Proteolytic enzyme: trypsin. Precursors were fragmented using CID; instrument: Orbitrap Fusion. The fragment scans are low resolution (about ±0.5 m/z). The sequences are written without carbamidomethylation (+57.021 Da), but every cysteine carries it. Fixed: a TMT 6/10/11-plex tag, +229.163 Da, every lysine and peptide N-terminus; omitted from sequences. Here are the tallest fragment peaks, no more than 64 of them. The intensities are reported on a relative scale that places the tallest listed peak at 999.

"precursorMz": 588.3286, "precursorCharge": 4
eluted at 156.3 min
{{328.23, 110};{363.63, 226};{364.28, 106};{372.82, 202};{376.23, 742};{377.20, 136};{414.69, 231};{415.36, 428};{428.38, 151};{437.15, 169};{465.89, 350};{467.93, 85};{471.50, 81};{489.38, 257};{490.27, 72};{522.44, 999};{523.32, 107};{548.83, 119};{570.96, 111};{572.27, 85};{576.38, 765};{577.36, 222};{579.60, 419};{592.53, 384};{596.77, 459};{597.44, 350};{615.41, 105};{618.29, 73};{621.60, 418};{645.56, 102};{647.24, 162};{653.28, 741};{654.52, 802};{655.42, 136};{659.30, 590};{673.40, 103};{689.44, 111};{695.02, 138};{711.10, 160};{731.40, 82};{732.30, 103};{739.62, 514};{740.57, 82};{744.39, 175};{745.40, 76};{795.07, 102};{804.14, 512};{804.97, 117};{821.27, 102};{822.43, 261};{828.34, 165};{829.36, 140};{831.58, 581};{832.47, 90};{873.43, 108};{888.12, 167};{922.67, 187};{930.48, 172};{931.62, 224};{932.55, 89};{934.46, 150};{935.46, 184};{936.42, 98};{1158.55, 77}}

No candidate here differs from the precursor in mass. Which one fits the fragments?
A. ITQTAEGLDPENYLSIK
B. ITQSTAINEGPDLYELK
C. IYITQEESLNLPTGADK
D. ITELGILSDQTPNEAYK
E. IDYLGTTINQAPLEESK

Answer: A
A count of matched b and y ions gives 15 for A, 7 for B, 6 for C, 4 for D and 5 for E.

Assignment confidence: 99%
Interpreted peaks:
376.23 y1
377.20 y1 M+1
489.38 y2
490.27 y2 M+1
522.44 b8++
570.96 b9-H2O++
572.27 b3
576.38 y3
577.36 y3 M+1
579.60 b9++
596.77 y8++
654.52 y9++
673.40 b4
689.44 y4
711.10 y10++
739.62 y11++
744.39 b5
745.40 b5 M+1
804.14 y12++
822.43 b13-H2O++
831.58 b13++
873.43 b6
888.12 b14++
922.67 b15-H2O++
930.48 b7
931.62 b15++
1158.55 b9